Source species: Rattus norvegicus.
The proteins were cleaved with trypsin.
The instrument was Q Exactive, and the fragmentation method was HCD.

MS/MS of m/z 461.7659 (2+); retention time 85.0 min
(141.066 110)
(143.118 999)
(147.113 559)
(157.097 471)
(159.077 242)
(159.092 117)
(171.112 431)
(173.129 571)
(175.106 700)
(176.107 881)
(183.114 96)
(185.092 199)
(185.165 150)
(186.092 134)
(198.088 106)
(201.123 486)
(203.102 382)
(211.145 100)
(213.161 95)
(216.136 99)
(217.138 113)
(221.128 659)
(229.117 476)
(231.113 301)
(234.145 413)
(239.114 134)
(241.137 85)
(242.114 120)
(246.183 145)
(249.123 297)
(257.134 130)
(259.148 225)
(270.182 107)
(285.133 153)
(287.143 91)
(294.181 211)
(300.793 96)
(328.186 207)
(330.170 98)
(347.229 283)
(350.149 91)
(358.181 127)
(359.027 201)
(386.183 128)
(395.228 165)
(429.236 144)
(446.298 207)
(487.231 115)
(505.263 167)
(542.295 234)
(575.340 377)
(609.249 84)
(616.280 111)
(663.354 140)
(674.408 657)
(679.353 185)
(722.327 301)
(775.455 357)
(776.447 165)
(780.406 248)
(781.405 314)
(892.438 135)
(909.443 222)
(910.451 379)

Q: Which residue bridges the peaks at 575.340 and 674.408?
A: A gap of 99.068 fits valine (V), residue mass 99.068.

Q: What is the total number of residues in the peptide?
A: Peptide length = 8 residues.

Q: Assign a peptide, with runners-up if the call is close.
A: FTVEVLSK (99%)

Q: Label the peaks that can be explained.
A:
147.113 y1
216.136 y2-18
221.128 a2
231.113 b2-18
234.145 y2
249.123 b2
328.186 internal-VEV
347.229 y3
429.236 internal-TVEV
446.298 y4
575.340 y5
674.408 y6
775.455 y7
Probable second peptide in the scan: TTGIVETHFTFK [z=3] - b2 203.102, y2 294.181, y3 395.228, y4 542.295, y5 679.353, y6 780.406, y7 909.443